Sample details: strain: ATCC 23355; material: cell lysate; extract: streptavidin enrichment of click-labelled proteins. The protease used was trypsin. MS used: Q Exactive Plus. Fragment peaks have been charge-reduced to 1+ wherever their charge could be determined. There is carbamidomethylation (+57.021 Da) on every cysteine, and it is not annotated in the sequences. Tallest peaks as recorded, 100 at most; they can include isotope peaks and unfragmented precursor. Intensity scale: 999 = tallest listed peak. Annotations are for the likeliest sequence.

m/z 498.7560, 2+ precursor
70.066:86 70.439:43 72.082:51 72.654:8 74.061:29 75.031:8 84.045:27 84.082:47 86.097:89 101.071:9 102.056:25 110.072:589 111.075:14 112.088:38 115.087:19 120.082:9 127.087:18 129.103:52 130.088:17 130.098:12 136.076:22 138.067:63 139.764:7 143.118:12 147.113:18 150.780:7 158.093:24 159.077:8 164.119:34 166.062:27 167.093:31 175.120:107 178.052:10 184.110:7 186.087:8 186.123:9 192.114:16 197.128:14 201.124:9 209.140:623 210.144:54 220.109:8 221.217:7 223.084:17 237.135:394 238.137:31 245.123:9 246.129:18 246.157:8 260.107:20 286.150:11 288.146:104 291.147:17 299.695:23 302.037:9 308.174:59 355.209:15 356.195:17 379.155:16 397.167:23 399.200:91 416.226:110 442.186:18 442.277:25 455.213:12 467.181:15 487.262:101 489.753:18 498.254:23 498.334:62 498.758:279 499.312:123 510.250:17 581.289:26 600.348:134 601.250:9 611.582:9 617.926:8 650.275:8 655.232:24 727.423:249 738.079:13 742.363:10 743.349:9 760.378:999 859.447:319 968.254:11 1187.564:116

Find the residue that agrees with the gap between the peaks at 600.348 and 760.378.
The observed gap, 160.030, agrees with the residue mass of cysteine (C) with carbamidomethylation, 160.031.

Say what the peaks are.
175.120: y1
416.226: y4
487.262: y5
600.348: y6
760.378: y7
859.447: y8
237.135: b2
397.167: b3
510.250: b4
581.289: b5
291.147: b5(2+)
158.093: y1-NH3
245.123: y2-NH3
399.200: y4-NH3
742.363: y7-H2O
743.349: y7-NH3
379.155: b3-H2O
209.140: a2
489.753: prec-H2O(2+)
498.758: prec(2+)
260.107: internal-VC
70.066: immonium P
72.082: immonium V
86.097: immonium L/I
110.072: immonium H
112.088: immonium R-NH3
111.075: immonium H isotope
210.144: a2 isotope
238.137: b2 isotope

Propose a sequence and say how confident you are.
HVCIAPGSR
Match confidence: 99%

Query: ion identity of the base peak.
The peak at m/z 760.378 belongs to y7, i.e. the last 7 residues (CIAPGSR), charge 1+.